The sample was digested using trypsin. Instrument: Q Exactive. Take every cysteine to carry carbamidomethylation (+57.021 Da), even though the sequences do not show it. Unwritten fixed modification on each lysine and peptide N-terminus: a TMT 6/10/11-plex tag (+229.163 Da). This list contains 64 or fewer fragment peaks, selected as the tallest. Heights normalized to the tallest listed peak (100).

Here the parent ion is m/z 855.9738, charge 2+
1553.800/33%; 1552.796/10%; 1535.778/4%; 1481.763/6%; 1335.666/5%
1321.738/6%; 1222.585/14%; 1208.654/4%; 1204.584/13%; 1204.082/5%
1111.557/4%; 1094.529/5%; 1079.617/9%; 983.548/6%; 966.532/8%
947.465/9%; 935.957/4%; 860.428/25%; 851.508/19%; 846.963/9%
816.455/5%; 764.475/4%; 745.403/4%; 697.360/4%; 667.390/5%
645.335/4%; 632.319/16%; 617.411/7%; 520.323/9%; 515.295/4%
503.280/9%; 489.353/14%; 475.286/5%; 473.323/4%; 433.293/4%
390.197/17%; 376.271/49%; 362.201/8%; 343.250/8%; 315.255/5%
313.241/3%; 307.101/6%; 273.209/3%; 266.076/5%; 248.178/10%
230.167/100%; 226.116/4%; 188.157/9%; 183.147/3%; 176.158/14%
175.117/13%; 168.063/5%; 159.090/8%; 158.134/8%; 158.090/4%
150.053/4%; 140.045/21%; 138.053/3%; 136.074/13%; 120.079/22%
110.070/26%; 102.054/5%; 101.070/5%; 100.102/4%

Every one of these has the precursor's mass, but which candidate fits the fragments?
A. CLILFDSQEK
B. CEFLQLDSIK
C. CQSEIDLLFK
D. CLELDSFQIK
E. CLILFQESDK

Final answer: D, CLELDSFQIK.

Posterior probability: 99%
Identified fragments: 376.271 y1 +K; 489.353 y2 +I; 617.411 y3 +Q; 764.475 y4 +F; 851.508 y5 +S; 966.532 y6 +D; 1079.617 y7 +L; 1208.654 y8 +E; 1321.738 y9 +L; 390.197 b1 +C; 503.280 b2 +L; 632.319 b3 +E; 745.403 b4 +L; 860.428 b5 +D; 947.465 b6 +S; 1094.529 b7 +F; 1222.585 b8 +Q; 1335.666 b9 +I; 362.201 a1; 475.286 a2; 846.963 precursor-H2O++; 101.070 immonium Q; 102.054 immonium E; 120.079 immonium F; 230.167 tag ion